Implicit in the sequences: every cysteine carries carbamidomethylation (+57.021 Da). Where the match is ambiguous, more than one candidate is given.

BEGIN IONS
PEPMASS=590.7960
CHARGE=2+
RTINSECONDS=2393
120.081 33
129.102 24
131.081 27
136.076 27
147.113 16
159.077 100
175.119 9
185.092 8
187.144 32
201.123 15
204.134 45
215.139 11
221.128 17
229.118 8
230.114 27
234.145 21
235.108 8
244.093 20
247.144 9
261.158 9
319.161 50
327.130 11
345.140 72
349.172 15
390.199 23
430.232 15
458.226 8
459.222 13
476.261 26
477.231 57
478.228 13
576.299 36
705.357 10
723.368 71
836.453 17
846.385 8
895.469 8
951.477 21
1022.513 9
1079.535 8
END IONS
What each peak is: y1 +K (147.113); y2 +G (204.134); y3 +N(+0.98) (319.161); y4 +A (390.199); y5 +S (477.231); y6 +V (576.299); y7 +F (723.368); y8 +I (836.453); y9 +D (951.477); y10 +A (1022.513); y11 +G (1079.535); b2 +TG (159.077); b3 +A (230.114); b4 +D (345.140); b5 +I (458.226); y1-18 (129.102); y5-18 (459.222); y7-18 (705.357); b4-18 (327.130); a2 (131.081); a5 (430.232); internal DI-28 (201.123); internal DI (229.118); internal GAD (244.093); internal FV (247.144); internal IF (261.158); imm(F) (120.081)
Leading candidate: TGADIFVSAN(+0.98)GK (almost certain, 99%)
Elemental formula: C51H81N13O19 | Theoretical neutral mass: 1179.5772 Da | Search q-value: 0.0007

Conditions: Sample details: organism: Metallosphaera javensis; material: whole cells; treatment: none (host monoculture). The digestion used trypsin. MS2 spectra: HCD, acquired on Orbitrap Exploris 480.